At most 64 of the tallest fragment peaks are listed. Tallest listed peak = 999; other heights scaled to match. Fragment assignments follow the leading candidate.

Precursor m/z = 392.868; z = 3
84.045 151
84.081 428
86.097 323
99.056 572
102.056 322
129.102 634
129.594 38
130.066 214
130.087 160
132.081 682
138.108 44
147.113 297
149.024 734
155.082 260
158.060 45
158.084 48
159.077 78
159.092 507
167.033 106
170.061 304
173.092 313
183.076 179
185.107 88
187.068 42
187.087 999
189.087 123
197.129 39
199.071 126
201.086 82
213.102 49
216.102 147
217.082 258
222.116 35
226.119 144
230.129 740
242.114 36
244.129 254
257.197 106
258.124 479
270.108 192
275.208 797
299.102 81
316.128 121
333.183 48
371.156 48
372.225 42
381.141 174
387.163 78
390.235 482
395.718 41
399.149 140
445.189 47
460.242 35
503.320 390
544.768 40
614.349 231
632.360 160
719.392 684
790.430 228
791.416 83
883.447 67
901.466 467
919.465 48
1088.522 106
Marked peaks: [(275.208, "y2"), (230.129, "a2"), (719.392, "y6"), (129.102, "y1-H2O"), (159.092, "W immonium"), (390.235, "y3"), (258.124, "b2"), (901.466, "y8-H2O"), (84.081, "K-NH3 immonium"), (503.320, "y4"), (86.097, "L/I immonium"), (102.056, "E immonium"), (173.092, "EA-CO internal"), (147.113, "y1"), (217.082, "SE internal"), (244.129, "DK internal"), (614.349, "y5-H2O"), (790.430, "y7"), (183.076, "EA-H2O internal"), (130.087, "y1-NH3"), (632.360, "y5"), (84.045, "E-H2O immonium"), (199.071, "SE-H2O internal"), (189.087, "SE-CO internal"), (316.128, "WE internal"), (257.197, "y2-H2O"), (1088.522, "y9-NH3"), (201.086, "EA internal"), (159.077, "AS internal"), (387.163, "b3"), (919.465, "y8"), (138.108, "y2 2+"), (372.225, "y3-H2O"), (395.718, "y7 2+"), (544.768, "y9-NH3 2+"), (129.594, "y2-NH3 2+"), (460.242, "y8 2+")]
Peptide candidates:
  AWEASEIDKK, firm, 99%
PTMs: none; Calculated mass: 1175.5823 Da; Intensity explained: 64%; Source protein: Large ribosomal subunit protein eL14 domain-containing protein (BJF96_g8771, A0A2J8E1S0); Residues: 89-98; Species: Verticillium dahliae; Precursor neutral mass: 1175.582 Da; Stretches of unproven order: A1-W2

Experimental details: Sample source (organism): Verticillium dahliae JR2. Experimental condition: strain: JR2; material: mycelium; medium: potato dextrose medium; time: 72 h growth; extract: GFP-Trap affinity pull-down. For digestion, trypsin was used. Note that the instrument was Q Exactive HF. Processing: isotope clusters collapsed and converted to charge 1; other peaks left as measured.